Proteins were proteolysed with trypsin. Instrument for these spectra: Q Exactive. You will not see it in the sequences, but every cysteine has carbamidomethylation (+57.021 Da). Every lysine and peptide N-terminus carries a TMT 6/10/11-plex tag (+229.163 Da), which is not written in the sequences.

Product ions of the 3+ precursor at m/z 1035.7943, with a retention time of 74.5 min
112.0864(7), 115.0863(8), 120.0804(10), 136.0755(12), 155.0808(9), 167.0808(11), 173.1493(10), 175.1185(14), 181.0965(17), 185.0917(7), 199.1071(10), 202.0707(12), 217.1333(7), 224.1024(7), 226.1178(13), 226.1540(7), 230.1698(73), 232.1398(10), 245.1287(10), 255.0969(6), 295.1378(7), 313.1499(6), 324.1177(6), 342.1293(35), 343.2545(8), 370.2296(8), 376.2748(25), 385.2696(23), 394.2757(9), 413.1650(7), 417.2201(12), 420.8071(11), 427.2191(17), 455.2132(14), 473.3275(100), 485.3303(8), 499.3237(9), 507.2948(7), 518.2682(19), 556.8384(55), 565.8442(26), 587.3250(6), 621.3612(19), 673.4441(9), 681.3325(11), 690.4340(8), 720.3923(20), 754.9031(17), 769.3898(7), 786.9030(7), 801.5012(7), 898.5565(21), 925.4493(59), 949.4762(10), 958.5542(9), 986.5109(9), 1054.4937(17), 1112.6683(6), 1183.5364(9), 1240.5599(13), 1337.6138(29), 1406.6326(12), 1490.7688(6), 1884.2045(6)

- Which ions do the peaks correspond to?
  112.0864 → imm. R-NH3
120.0804 → imm. F
136.0755 → imm. Y
175.1185 → y1+
230.1698 → tag ion
232.1398 → y2+
343.2545 → b1+
385.2696 → b3-H3PO4++
413.1650 → PGEE internal
417.2201 → y4+
499.3237 → b5-H3PO4++
518.2682 → y5+
556.8384 → b6-H3PO4++
621.3612 → b7-H3PO4++
681.3325 → y6+
925.4493 → y8+
1054.4937 → y9+
1112.6683 → b6-H3PO4+
1183.5364 → y10+
1240.5599 → y11+
1337.6138 → y12+
1406.6326 → y13-H3PO4+

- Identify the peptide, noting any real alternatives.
  1. LKS[Phospho]VEDEM[Oxidation]DS[Phospho]PGEEPFYTGQGR (0.99)

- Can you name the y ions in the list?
  y1, y2, y4, y5, y6, y8, y9, y10, y11 and y12.

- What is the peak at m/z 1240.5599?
  The m/z 1240.5599 peak is y11+, meaning the last 11 residues (GEEPFYTGQGR), charge 1+.